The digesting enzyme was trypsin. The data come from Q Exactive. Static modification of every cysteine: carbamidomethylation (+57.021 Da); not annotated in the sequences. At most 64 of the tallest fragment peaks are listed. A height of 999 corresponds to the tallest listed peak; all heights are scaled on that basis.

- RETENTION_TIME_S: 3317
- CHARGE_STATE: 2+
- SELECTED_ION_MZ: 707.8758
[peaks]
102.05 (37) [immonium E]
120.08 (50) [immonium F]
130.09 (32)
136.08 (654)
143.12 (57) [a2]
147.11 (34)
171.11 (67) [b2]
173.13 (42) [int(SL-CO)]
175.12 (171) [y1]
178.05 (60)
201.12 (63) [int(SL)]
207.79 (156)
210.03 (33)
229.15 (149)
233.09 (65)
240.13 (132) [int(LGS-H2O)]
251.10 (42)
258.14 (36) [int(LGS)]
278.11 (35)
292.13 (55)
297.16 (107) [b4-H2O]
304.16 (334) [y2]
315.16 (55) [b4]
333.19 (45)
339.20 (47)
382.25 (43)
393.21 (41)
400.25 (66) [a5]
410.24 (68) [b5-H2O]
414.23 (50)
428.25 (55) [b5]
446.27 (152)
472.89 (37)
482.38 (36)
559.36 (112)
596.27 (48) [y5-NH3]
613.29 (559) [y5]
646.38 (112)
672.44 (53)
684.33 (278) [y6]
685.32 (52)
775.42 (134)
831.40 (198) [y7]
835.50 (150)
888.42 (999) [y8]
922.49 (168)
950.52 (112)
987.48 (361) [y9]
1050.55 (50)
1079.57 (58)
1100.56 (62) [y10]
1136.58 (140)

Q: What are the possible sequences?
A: {"GLGSLVGFAPPDER": "90%"}
Likely also present: YNGEDYLILSAR/2 at m/z 707.35, with b2 at 278.11, y3 at 333.19, y4 at 446.27, y5 at 559.36, y6 at 672.44, y7 at 835.50, y8 at 950.52, y9 at 1079.57